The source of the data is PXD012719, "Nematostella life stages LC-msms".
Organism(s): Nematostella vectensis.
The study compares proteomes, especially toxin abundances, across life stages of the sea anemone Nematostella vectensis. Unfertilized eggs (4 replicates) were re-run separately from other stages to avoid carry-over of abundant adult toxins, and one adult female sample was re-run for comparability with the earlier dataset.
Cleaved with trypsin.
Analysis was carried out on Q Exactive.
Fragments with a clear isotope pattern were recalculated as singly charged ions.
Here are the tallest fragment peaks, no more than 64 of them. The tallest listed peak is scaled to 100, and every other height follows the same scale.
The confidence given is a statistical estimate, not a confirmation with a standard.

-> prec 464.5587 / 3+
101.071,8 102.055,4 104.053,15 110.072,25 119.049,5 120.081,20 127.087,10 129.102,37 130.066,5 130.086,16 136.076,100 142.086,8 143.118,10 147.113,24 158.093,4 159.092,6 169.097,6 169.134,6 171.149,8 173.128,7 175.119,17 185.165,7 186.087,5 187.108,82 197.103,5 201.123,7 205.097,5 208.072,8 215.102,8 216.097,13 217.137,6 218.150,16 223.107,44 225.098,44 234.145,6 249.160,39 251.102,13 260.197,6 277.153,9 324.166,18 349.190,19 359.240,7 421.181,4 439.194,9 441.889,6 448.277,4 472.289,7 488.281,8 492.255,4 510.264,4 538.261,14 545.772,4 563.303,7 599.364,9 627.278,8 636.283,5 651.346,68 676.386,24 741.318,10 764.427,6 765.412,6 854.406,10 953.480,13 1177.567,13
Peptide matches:
- DVSHVINYDMAK | 99%
Mass error: -0.6 ppm | Explained intensity: 60% | Cleavages seen: 9 of 11 | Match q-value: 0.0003 | Protein match: Probable ATP-dependent RNA helicase DDX23 (NEMVEDRAFT_v1g228991, A7RYA5) | Position in protein: 689-700 | Measured neutral mass: 1390.654 Da | Order not fixed by the main ion series: D1-V2, Y8-D9
What each peak is: 104.05 [imm(M)]; 110.07 [imm(H)]; 129.10 [y1-H2O]; 130.09 [y1-NH3]; 136.08 [imm(Y)]; 147.11 [y1]; 187.11 [a2]; 197.10 [int SH-CO]; 201.12 [y2-NH3]; 215.10 [b2]; 218.15 [y2]; 225.10 [int SH]; 324.17 [int VSH]; 349.19 [y3]; 421.18 [b4-H2O]; 439.19 [b4]; 510.26 [a5]; 538.26 [b5]; 545.77 [y9 2+]; 627.28 [y5]; 651.35 [b6]; 741.32 [y6]; 854.41 [y7]; 953.48 [y8]; 1177.57 [y10]